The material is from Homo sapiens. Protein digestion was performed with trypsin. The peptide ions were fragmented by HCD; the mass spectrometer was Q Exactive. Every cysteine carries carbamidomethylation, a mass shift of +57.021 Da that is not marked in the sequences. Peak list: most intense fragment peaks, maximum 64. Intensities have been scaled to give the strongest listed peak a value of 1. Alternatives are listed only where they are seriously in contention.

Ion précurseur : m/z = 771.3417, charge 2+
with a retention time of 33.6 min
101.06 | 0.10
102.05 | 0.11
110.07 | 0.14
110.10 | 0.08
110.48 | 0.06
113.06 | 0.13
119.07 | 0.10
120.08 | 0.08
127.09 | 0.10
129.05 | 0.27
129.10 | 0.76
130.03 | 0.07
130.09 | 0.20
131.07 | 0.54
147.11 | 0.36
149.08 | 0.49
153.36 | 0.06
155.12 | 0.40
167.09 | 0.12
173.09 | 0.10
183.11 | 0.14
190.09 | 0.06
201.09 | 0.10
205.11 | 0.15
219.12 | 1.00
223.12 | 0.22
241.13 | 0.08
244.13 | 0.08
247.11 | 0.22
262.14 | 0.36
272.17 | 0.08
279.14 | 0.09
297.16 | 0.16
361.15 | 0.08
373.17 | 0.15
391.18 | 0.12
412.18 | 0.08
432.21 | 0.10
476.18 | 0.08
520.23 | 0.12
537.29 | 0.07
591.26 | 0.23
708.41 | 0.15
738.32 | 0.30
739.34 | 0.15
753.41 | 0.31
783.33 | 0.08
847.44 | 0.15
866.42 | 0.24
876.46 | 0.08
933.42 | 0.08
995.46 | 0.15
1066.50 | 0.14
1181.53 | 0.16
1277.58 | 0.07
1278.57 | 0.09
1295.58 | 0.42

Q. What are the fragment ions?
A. {"y1": 147.11, "y2": 262.14, "y3": 391.18, "y4": 520.23, "y5": 591.26, "y6": 738.32, "y7": 866.42, "y8": 995.46, "y9": 1066.50, "y10": 1181.53, "y11": 1295.58, "b2": 247.11, "b3": 361.15, "b4": 476.18, "y1-H2O": 129.10, "y1-NH3": 130.09, "y2-H2O": 244.13, "y3-H2O": 373.17, "y11-H2O": 1277.58, "b2-CH4SO": 183.11, "b3-CH4SO": 297.16, "b4-CH4SO": 412.18, "b8-H2O": 933.42, "a2": 219.12, "prec-CH4SO^2": 739.34, "AE-CO internal": 173.09, "AE internal": 201.09, "E immonium": 102.05, "F immonium": 120.08}

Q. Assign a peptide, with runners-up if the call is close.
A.
1. M(+15.99)VNDAEKFAEEDK [almost certain, 99%]

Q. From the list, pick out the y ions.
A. y1, y2, y3, y4, y5, y6, y7, y8, y9, y10 and y11.